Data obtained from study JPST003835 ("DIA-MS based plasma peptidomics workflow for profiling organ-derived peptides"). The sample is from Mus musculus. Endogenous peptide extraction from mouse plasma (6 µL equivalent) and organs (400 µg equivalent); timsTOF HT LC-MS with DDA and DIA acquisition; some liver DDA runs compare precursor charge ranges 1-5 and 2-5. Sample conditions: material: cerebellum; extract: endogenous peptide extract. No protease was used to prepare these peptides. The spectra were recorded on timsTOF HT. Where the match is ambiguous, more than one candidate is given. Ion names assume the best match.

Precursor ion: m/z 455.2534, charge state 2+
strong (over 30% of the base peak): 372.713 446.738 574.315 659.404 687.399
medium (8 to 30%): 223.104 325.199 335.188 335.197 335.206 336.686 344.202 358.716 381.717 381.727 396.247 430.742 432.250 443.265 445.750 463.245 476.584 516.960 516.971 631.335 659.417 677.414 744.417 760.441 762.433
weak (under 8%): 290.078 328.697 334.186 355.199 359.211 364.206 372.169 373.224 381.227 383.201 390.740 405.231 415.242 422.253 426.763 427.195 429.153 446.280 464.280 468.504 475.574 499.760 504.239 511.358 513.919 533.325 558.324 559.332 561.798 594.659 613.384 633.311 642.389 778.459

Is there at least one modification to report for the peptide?
Negative.

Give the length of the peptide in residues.
Residues: 8.

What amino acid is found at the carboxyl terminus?
F (phenylalanine).

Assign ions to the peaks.
223.104 y2 | 464.280 y4 | 677.414 y6 | 778.459 y7 | 574.315 b5 | 687.399 b6 | 344.202 b6++ | 744.417 b7 | 372.713 b7++ | 760.441 y7-H2O | 372.169 b3-NH3 | 335.197 b6-H2O++ | 364.206 b7-NH3++ | 659.404 a6 | 446.738 precursor-NH3++

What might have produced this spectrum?
MTRGKIGF
Confidence: 0.99

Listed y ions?
y2, y4, y6 and y7.

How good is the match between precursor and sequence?
With a calculated m/z of 455.2524, the error comes to +2.2 ppm.

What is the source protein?
Tumor protein p63-regulated gene 1-like protein (Tprg1l, Q9DBS2), residues 259 to 266.

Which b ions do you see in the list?
b5, b6 and b7.